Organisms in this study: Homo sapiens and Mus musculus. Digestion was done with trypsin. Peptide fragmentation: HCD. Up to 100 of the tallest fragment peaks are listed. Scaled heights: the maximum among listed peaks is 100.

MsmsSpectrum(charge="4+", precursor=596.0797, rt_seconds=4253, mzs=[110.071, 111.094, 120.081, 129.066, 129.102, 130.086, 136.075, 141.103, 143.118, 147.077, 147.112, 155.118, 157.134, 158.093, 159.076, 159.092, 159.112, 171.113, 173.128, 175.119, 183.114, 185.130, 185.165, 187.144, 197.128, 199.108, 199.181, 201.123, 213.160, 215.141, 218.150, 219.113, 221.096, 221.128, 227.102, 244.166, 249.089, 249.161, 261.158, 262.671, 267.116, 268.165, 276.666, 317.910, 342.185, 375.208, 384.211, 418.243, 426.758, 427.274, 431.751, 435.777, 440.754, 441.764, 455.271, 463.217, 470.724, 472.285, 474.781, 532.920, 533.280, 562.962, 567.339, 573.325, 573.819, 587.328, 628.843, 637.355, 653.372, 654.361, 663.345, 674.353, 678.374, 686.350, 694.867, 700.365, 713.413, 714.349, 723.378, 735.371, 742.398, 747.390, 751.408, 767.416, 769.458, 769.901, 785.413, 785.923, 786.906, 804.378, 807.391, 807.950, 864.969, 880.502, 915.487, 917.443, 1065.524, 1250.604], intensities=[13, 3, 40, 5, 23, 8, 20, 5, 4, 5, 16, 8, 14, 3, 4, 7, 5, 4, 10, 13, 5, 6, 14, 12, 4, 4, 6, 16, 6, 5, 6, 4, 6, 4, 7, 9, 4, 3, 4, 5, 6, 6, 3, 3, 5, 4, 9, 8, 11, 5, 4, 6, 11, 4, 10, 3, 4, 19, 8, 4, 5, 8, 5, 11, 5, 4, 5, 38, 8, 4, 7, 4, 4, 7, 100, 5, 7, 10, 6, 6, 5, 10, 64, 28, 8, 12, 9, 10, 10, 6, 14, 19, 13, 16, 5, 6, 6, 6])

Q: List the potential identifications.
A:
1. ANRLPTNLLDQFERQLPLSR (prob. 99%)

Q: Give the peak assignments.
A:
175.119: y1
472.285: y4
573.325: y9++
637.355: y10++
694.867: y11++
751.408: y12++
807.950: y13++
864.969: y14++
915.487: y15++
342.185: b3
455.271: b4
276.666: b5++
653.372: b6
767.416: b7
384.211: b7++
880.502: b8
440.754: b8++
426.758: y7-NH3++
628.843: y10-NH3++
686.350: y11-NH3++
742.398: y12-H2O++
375.208: b7-H2O++
431.751: b8-H2O++
158.093: a2
427.274: a4
171.113: internal PT-CO
173.128: internal LS-CO
183.114: internal LS-H2O
199.108: internal PT
201.123: internal LS
120.081: Imm-F

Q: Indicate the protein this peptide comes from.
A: Disks large-associated protein 1 (Dlgap1, Q9D415, Mus musculus), residues 96 to 115.

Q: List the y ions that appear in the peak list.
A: y1, y4, y9, y10, y11, y12, y13, y14 and y15.

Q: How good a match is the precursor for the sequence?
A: Calculated m/z 596.0817 implies an error of -3.3 ppm.

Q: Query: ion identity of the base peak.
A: The ion y11++ accounts for m/z 694.867: the last 11 residues (DQFERQLPLSR), charge 2+.